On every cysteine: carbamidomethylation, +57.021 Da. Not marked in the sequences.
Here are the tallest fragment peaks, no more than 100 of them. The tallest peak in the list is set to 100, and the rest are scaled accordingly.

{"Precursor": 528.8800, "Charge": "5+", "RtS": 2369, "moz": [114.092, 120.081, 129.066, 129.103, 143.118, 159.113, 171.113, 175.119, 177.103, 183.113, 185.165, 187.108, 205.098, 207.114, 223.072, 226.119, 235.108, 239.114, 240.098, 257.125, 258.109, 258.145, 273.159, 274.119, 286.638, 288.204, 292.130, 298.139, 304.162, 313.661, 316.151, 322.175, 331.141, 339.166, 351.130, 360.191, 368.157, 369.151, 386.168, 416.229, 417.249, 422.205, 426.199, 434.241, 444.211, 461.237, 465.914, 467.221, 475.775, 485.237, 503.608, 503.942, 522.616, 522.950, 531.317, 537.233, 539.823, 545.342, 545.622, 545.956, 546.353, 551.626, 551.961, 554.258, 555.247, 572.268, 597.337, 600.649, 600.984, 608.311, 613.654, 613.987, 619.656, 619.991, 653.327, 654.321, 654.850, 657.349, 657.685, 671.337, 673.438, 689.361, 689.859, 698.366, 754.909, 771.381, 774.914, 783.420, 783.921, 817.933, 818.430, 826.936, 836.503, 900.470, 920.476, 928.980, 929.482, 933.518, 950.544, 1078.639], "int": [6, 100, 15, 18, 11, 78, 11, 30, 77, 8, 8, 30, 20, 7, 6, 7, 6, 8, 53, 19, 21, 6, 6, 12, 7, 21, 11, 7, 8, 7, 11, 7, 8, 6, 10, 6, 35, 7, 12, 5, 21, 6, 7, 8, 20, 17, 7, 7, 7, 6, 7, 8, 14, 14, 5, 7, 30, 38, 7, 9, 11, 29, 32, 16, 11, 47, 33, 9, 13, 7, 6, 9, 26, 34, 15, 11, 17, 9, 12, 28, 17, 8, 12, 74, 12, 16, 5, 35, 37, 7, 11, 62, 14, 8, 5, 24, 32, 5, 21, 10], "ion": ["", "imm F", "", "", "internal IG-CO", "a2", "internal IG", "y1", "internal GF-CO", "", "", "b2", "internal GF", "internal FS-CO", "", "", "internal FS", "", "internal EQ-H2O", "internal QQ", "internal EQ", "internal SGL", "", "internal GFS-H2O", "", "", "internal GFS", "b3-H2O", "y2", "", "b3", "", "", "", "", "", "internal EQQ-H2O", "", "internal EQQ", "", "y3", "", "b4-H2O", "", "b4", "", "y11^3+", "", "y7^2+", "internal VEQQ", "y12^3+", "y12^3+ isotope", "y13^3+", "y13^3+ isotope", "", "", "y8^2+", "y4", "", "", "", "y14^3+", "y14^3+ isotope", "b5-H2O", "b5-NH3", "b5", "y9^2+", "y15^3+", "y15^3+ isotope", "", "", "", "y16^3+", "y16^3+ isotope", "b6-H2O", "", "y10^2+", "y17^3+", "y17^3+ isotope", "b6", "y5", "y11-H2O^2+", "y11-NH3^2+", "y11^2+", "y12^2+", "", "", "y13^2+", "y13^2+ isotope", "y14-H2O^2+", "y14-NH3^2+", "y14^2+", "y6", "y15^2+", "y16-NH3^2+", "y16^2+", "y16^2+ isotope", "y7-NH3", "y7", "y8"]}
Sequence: SVEQQVIGFSGLSDDKNYKKLER
Match probability: 99%
Molecular formula: C115H186N32O39
Monoisotopic mass: 2639.3555 Da
Precursor mass error: +3.1 ppm
Bonds covered: 21 of 22
Source protein: BAG family molecular chaperone regulator 5 (BAG5, Q9UL15)

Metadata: Source species: Homo sapiens. The digestion used trypsin. Peptide fragmentation: HCD.